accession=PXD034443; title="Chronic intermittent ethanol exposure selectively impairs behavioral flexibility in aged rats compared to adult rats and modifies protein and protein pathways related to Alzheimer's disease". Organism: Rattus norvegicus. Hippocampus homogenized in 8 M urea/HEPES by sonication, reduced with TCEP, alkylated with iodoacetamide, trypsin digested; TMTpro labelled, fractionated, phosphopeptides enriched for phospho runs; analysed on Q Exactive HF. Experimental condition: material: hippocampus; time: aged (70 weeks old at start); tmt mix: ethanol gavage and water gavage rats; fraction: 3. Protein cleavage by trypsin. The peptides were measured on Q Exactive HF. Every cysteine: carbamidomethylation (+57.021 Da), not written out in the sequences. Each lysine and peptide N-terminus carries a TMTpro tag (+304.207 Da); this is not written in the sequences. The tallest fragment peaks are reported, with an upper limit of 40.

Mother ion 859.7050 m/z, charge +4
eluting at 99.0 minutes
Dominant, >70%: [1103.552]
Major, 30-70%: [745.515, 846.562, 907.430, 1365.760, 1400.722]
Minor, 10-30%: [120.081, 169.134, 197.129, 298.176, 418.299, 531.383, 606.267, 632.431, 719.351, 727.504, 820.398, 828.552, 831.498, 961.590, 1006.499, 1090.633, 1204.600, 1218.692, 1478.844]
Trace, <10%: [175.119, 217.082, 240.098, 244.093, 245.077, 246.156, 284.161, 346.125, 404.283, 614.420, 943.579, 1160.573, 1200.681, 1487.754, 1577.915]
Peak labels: 175.119 -> y1, 246.156 -> y2, 606.267 -> y5, 719.351 -> y6, 820.398 -> y7, 907.430 -> y8, 1006.499 -> y9, 1103.552 -> y10, 1204.600 -> y11, 1400.722 -> y13, 1487.754 -> y14, 418.299 -> b1, 531.383 -> b2, 632.431 -> b3, 745.515 -> b4, 846.562 -> b5, 961.590 -> b6, 1090.633 -> b7, 1218.692 -> b8, 1365.760 -> b9, 1478.844 -> b10, 1577.915 -> b11, 614.420 -> b3-H2O, 727.504 -> b4-H2O, 828.552 -> b5-H2O, 943.579 -> b6-H2O, 1200.681 -> b8-H2O, 169.134 -> PV-CO internal, 197.129 -> PV internal, 217.082 -> TD internal, 244.093 -> QD internal, 245.077 -> DE internal, 284.161 -> SPV internal, 298.176 -> PVT internal, 346.125 -> TDE internal, 120.081 -> imm F
Hits: {"ILTLTDEQFLVQDQSPVTPVSTLCAEAR": "99%"}
Modified residues: only the fixed ones; Formula: C144[13C]7H248N36[15N]2O50S; Precursor error: -0.5 ppm; Explained intensity: 94%; Backbone bonds with an ion: 22 of 27; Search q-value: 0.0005; Protein match: Vacuolar protein sorting-associated protein 51 homolog (Vps51, A6HZC7); Termini: one end was not made by the enzyme; Residues whose order the peaks leave open: Q12-Q14, P16-V17, C24-E26